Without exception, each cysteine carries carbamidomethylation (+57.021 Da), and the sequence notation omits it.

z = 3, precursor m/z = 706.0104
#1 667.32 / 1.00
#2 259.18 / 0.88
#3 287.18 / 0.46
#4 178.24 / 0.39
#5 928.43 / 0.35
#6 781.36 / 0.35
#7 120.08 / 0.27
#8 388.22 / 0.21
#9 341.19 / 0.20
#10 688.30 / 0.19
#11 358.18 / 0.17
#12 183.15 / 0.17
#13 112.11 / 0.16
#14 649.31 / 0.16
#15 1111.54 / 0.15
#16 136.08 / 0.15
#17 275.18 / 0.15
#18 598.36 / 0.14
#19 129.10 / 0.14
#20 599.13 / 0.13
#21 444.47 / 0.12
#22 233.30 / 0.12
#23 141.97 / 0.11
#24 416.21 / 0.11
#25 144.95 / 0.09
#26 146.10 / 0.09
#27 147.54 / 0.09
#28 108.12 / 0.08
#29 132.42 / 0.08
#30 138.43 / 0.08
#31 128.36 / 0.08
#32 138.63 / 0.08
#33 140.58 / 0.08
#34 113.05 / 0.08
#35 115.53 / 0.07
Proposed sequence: [Delta:H(2)C(2)]-FLTPLM[Oxidation]SENIFNPGGDHGK (prob. 0.40); alternatively something unlisted (prob. 0.60)
Explained peaks: 120.08 [immonium F], 129.10 [y1-18], 146.10 [a1], 259.18 [a2], 287.18 [b2], 341.19 [y3], 358.18 [int. PLM[Oxidation]], 388.22 [b3], 598.36 [b5], 649.31 [y7-18], 667.32 [y7], 688.30 [int. PLM[Oxidation]SEN], 781.36 [y8], 928.43 [y9]

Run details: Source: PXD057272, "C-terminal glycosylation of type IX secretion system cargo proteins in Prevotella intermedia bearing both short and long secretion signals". Species of origin: Prevotella intermedia ATCC 25611 = DSM 20706. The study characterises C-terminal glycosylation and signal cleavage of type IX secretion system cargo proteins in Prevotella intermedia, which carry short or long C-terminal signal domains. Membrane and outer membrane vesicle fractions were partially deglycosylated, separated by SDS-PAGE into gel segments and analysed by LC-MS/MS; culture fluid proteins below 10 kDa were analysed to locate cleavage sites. Sample conditions: strain: ATCC 25611; medium: brain-heart infusion and tryptic soy broth with hemin, vitamin K and cysteine; time: 24 h growth. Digestion enzyme: trypsin. Mass spectrometer: Orbitrap Fusion Lumos.